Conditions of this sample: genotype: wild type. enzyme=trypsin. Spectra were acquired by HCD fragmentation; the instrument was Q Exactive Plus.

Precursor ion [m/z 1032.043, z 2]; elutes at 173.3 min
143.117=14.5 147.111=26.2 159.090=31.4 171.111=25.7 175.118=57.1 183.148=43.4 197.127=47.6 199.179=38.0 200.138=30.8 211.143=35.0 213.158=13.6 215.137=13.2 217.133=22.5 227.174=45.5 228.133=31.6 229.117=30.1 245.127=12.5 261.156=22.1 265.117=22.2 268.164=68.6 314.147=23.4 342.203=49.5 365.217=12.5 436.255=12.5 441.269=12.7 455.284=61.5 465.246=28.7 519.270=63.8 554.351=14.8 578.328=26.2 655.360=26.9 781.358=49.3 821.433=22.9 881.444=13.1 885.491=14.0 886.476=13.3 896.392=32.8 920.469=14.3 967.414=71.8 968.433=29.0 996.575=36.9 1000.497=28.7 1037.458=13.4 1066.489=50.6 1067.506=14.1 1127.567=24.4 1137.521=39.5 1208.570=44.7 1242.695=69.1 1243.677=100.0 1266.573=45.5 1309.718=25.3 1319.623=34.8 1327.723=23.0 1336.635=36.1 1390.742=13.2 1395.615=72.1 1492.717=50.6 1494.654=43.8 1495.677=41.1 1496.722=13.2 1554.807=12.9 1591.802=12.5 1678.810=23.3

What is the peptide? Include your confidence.
LTAVSVGVQGSGWGWLGFNK
Posterior probability: 0.99
Other contenders: none in contention

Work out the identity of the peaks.
y1	147.111
imm(W)	159.090
b2-18	197.127
b2	215.137
y2	261.156
b3-18	268.164
y4	465.246
y5	578.328
y7	821.433
y11	1208.570
y12-17	1319.623
y12	1336.635
y14	1492.717
y15	1591.802
y16	1678.810

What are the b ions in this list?
b2.

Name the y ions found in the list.
y1, y2, y4, y5, y7, y11, y12, y14, y15 and y16.

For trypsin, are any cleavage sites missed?
Missed sites: 0.